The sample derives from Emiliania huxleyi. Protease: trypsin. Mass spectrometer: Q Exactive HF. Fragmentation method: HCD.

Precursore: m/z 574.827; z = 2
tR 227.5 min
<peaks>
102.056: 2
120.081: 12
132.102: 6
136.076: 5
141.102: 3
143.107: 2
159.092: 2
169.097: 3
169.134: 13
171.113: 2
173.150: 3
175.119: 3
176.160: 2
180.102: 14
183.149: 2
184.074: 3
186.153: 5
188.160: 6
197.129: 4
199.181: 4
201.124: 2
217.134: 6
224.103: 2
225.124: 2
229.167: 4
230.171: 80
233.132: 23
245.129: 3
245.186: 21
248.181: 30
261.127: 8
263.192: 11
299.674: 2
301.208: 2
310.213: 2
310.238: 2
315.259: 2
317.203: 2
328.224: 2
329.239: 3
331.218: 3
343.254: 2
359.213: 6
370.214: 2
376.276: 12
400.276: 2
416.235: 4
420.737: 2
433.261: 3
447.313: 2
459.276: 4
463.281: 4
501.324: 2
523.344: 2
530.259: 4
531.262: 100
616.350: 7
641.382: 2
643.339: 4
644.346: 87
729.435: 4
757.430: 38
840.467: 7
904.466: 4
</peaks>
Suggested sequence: [TMT6plex]-EGDILM[Oxidation]LL
Confidence: very high
Chemical formula: C48[13C]4H90N9[15N]O16S; Monoisotopic mass: 1147.6362 Da; Cleavages seen: 7 of 7; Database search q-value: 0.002; Protein: 40S ribosomal protein S28 (EMIHUDRAFT_65422, R1EHT6); Protein positions: 113-120; Taxon: Emiliania huxleyi; Observed mass: 1147.639 Da; Specificity: one end was not made by the enzyme; Order not fixed by the main ion series: none
Ion assignments: 132.102 is y1; 245.186 is y2; 359.213 is b1; 416.235 is b2; 531.262 is b3; 644.346 is b4; 757.430 is b5; 904.466 is b6; 328.224 is y3-CH4SO; 840.467 is b6-CH4SO; 331.218 is a1; 616.350 is a4; 729.435 is a5; 233.132 is int. LM[Oxidation]-CO; 261.127 is int. LM[Oxidation]; 102.056 is Imm-E; 230.171 is whole tag